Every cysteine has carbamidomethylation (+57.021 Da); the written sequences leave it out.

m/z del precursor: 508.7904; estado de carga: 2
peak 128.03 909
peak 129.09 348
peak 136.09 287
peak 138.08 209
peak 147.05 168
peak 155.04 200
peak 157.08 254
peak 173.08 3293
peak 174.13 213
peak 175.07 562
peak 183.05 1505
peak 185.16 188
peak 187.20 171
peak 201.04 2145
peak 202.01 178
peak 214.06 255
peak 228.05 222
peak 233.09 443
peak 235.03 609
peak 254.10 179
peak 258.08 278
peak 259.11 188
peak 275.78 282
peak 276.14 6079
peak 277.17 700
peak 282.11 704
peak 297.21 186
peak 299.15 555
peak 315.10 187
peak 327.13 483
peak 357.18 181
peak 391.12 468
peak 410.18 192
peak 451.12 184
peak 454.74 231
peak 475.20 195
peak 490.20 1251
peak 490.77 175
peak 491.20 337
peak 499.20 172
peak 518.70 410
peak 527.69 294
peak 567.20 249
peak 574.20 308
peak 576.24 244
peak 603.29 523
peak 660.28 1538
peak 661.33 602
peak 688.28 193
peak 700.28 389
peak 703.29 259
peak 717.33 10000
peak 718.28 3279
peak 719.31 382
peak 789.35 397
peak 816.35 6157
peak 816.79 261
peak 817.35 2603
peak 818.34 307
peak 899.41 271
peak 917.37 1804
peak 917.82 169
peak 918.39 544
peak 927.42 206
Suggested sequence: VTVGGIVDTR
Estimated probability: 0.99
Runners-up: none close
Mods: none
Chemical formula: C43H77N13O15
Calculated mass: 1015.5662 Da
Share of listed intensity explained: 73%
Bonds covered: 9 of 9
Species: Trichodesmium erythraeum
Fragment matches:
  157.08 y1-H2O
  173.08 a2
  175.07 y1
  183.05 b2-H2O
  201.04 b2
  258.08 y2-H2O
  276.14 y2
  282.11 b3-H2O
  357.18 b4
  391.12 y3
  490.20 y4
  603.29 y5
  660.28 y6
  661.33 y6 isotope
  700.28 y7-NH3
  717.33 y7
  718.28 y7 isotope
  816.35 y8
  899.41 y9-H2O
  917.37 y9

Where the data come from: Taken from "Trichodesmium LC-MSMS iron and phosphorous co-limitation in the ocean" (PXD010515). Species sampled: Trichodesmium erythraeum IMS101. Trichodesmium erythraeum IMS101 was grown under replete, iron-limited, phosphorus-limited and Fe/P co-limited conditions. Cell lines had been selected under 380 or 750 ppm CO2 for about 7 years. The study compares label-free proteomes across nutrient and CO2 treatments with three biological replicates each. The sample: strain: IMS101. The proteins were cleaved with trypsin. Analysis was carried out on Orbitrap Fusion. Fragment tolerance: 0.5 m/z.